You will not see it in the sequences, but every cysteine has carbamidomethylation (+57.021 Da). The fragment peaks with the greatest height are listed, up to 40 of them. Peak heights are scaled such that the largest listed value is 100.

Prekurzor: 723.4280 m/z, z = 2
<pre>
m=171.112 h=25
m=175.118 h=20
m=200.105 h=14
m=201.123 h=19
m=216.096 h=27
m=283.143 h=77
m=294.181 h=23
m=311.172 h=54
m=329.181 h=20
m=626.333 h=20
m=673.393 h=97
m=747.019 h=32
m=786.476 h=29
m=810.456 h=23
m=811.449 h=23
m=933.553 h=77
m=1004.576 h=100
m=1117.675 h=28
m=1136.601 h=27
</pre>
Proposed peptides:
* ISQLAFLGNIITR, probability 99%
Modified residues: none | Formula: C66H112N18O18 | Calculated mass: 1444.8402 Da | Stretches of unproven order: I1-S2, G8-T12
Peak assignments:
* 175.118 = y_1
* 673.393 = y_6
* 786.476 = y_7
* 933.553 = y_8
* 1004.576 = y_9
* 1117.675 = y_10
* 201.123 = b_2
* 329.181 = b_3
* 311.172 = b_3-H2O
* 171.112 = internal LG
* 216.096 = internal SQ

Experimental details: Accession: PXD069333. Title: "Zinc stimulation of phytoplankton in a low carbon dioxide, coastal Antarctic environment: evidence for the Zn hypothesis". enzyme=trypsin. These spectra were measured on Orbitrap Fusion.